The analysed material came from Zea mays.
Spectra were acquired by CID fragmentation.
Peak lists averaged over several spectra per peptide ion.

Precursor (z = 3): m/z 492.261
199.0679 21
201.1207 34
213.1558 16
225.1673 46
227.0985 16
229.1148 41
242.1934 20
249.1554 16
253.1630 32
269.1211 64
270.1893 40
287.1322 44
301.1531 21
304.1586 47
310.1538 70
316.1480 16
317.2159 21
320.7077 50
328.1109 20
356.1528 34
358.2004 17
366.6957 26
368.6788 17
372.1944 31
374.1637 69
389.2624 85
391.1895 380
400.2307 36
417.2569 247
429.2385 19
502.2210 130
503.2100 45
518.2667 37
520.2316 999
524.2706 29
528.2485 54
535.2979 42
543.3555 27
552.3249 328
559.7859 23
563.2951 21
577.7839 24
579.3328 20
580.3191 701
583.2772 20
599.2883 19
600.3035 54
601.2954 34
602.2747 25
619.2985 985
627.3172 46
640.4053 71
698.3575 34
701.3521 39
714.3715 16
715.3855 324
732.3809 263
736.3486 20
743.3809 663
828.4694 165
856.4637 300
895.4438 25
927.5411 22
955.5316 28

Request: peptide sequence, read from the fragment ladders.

Precursor: m/z 492.261; charge: 3+; neutral mass: 1473.761 Da.

y series, read from the C-terminus, beginning at water plus a proton (19.018):
y2 304.1586: +285.1408 = a gap (could be E + R, or V + W, in either order)
y3 391.1895: +87.0309 = S
y4 520.2316: +129.0421 = E
y5 619.2985: +99.0669 = V
y6 732.3809: +113.0824 = L/I
y7 895.4438: +163.0629 = Y
What remains between the final y ion and the whole peptide (MH+)? 579.32 = unidentified residues

Stepping through the b ions from the N-terminus, beginning from a proton (1.007):
b2 270.1893: +269.1820 = a gap (could be L/I + R, in either order)
b3 417.2569: +147.0676 = F
b4 580.3191: +163.0622 = Y
b5 743.3809: +163.0618 = Y
b6 856.4637: +113.0828 = L/I
b7 955.5316: +99.0679 = V

The steps fix {269.1820}FYYLVES{285.1408}, where a mass stands for residues that they leave open. Leu and Ile weigh the same, so both are written L.

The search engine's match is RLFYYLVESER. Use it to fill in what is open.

269.1820 Da is RL, whose residues add up to 269.185.
285.1408 Da is ER, whose residues add up to 285.144.
Its calculated mass is 1473.762 Da, and the precursor gives 1473.761.

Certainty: 0.99
Assigned peaks: internal VE-CO 201.12, internal LV 213.16, internal VE 229.11, a2 242.19, b2-NH3 253.16, b2 270.19, y2-NH3 287.13, y2 304.16, y5++ 310.15, internal VES 316.15, y6++ 366.70, b5++ 372.19, y3-NH3 374.16, a3 389.26, y3 391.19, b3-NH3 400.23, b3 417.26, y4-H2O 502.22, y4-NH3 503.21, y4 520.23, a4 552.32, b4-NH3 563.30, b4 580.32, y5-NH3 602.27, y5 619.30, y6-H2O 714.37, a5 715.39, y6 732.38, b5 743.38, a6 828.47, b6 856.46, y7 895.44, a7 927.54, b7 955.53